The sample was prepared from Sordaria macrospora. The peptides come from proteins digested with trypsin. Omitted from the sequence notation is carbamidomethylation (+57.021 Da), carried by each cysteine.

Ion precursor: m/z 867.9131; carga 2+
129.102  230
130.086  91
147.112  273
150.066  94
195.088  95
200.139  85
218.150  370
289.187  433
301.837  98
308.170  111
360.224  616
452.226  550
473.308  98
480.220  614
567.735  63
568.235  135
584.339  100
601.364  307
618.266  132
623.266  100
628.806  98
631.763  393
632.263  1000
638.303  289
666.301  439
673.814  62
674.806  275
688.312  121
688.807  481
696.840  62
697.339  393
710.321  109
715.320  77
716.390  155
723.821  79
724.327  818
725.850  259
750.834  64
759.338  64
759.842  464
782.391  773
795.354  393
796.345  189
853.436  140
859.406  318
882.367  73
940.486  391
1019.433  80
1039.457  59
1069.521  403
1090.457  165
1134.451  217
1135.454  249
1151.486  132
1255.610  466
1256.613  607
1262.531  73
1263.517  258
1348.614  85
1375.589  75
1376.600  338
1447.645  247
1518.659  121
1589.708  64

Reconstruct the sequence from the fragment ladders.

Taking the precursor at m/z 867.9131 with its charge of 2+, we get a neutral mass of 1733.812 Da.

The y series goes from the C-terminus, and its starting value is water plus a proton (19.018):
y1 147.112: +128.094 = K
y2 218.150: +71.038 = A
y3 289.187: +71.037 = A
y4 360.224: +71.037 = A
y5 473.308: +113.084 = L/I
y6 601.364: +128.056 = Q
y7 716.390: +115.026 = D
y8 853.436: +137.046 = H
y9 940.486: +87.050 = S
y10 1069.521: +129.035 = E
y11 1255.610: +186.089 = W
Remainder from the last y ion to MH+: 479.21 = a gap of unknown composition

The b-ion series, read from the N-terminus, with a start of 1.007 (one proton):
b 480.220: +479.213 = a gap of unknown composition
b 666.301: +186.081 = W
b 795.354: +129.053 = E
b 882.367: +87.013 = S
b 1019.433: +137.066 = H
b 1134.451: +115.018 = D
b 1375.589: +241.138 = a gap consistent with L/I + Q

From these steps alone: [gap 479.213]WESHDQLAAAK. L stands for leucine or isoleucine, which have the same mass.

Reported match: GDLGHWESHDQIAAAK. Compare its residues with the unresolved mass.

479.213: GDLGH, 479.213 by calculation
The peptide's calculated mass is 1733.812 Da.

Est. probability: 0.99
Annotation: {"147.112": "y1+", "218.150": "y2+", "289.187": "y3+", "360.224": "y4+", "473.308": "y5+", "601.364": "y6+", "716.390": "y7+", "853.436": "y8+", "940.486": "y9+", "1069.521": "y10+", "1255.610": "y11+", "696.840": "y12++", "480.220": "b5+", "666.301": "b6+", "795.354": "b7+", "882.367": "b8+", "1019.433": "b9+", "1134.451": "b10+", "567.735": "b10++", "1262.531": "b11+", "631.763": "b11++", "1375.589": "b12+", "688.312": "b12++", "723.821": "b13++", "759.338": "b14++", "129.102": "y1-H2O+", "130.086": "y1-NH3+", "200.139": "y2-H2O+", "584.339": "y6-NH3+", "715.320": "b13-NH3++", "750.834": "b14-NH3++", "452.226": "a5+", "638.303": "a6+", "859.406": "precursor-NH3++", "195.088": "int GH", "308.170": "int LGH", "1135.454": "b10+ isotope", "1256.613": "y11+ isotope"}